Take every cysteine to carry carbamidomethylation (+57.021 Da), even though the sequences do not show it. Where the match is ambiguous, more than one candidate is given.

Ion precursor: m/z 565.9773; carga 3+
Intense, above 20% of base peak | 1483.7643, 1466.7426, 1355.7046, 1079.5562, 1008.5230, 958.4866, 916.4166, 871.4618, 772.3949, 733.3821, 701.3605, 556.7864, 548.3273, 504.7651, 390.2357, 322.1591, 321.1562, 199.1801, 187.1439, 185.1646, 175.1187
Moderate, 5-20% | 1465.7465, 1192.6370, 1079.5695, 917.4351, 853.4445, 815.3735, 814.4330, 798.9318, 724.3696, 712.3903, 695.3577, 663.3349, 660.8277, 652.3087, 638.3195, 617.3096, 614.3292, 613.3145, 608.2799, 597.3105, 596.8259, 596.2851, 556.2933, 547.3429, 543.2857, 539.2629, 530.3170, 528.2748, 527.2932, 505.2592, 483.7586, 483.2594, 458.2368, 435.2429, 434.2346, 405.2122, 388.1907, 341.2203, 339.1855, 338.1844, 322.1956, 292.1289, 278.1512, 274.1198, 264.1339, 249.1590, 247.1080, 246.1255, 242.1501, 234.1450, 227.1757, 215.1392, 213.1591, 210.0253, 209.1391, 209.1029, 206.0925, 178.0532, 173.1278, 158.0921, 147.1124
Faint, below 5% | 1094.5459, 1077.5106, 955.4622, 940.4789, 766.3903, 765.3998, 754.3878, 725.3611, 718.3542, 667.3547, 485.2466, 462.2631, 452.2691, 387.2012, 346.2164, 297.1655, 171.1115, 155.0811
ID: VIQYLAHVASSHK[Formyl]SK [fairly high]
Chemical formula: C76H122N22O22
Share of listed intensity explained: 39%
Protein: Myosin-9 (Myh9, Q8VDD5)
Protein positions: 187-201
Protein's organism: Mus musculus
Order not shown by the fragments: none
Identified fragments:
ion	m/z
a2	185.1646
y7	772.3949
y13-17	1466.7426
y8	871.4618
y12	1355.7046
y13	1483.7643
y9	1008.5230
y10	1079.5562
y3	390.2357
y13-18^2+	733.3821
y6	701.3605
y9^2+	504.7651
y13-18	1465.7465
int IQY	405.2122
b2	213.1591
y11^2+	596.8259
y4	527.2932
y2	234.1450
y11	1192.6370
y1	147.1124
y5	614.3292
y14^2+	798.9318
b3	341.2203
y8-18	853.4445
y7-18	754.3878

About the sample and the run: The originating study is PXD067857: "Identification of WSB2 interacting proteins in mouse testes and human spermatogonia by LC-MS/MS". Organisms in this study: Homo sapiens and Mus musculus. Conditions of this sample: material: testis lysate; treatment: control IgG pull-down. Protease: trypsin. Spectra were acquired on Orbitrap Fusion Lumos. Processing: isotope clusters collapsed and converted to charge 1; other peaks left as measured.